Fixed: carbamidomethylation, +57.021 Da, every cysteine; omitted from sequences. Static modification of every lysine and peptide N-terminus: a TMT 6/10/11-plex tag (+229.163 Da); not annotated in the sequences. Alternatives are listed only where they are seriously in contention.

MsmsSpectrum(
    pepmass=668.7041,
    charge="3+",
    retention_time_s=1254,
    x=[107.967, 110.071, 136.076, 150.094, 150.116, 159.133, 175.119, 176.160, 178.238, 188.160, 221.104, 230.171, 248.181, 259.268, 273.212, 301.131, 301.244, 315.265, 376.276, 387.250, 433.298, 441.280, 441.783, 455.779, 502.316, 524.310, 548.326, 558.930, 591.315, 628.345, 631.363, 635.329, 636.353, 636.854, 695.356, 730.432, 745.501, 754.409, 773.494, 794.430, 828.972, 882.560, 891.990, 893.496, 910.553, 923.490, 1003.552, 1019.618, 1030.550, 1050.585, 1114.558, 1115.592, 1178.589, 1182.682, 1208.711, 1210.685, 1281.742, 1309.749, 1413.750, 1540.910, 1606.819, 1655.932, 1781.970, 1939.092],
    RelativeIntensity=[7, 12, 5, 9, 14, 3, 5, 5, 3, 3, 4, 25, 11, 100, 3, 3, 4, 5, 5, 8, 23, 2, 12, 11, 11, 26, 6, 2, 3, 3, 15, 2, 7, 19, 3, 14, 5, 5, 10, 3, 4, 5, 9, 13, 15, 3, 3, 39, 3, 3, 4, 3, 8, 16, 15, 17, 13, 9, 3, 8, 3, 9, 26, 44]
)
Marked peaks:
  376.276 y1
  433.298 y2
  548.326 y3
  695.356 y4
  794.430 y5
  773.494 b3
  387.250 b3^2
  910.553 b4
  455.779 b4^2
  524.310 b5^2
  1210.685 b6
  1309.749 b7
  631.363 y4-CH4SO
  730.432 y5-CH4SO
  893.496 y6-CH4SO
  1030.550 y7-CH4SO
  745.501 a3
  882.560 a4
  1182.682 a6
  1281.742 a7
  110.071 immonium H
  136.076 immonium Y
  230.171 intact tag
Candidate sequences:
1) KGEHHYVM[Oxidation]DGK: very strong
PTMs: oxidation on M8; Share of listed intensity explained: 38%; Backbone bonds with an ion: 8 of 10; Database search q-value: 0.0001; From protein: UPF0053 protein YugS (yugS, O05241); Protein positions: 353-363; Stretches of unproven order: K1-E3

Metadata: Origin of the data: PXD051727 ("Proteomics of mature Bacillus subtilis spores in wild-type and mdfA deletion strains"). The specimen is from Bacillus subtilis PY79. Experimental condition: strain: PY79; material: mature spores; extract: high pH reversed-phase peptide fraction; fraction: 4. The proteins were cleaved with trypsin. Spectra were acquired on Orbitrap Fusion.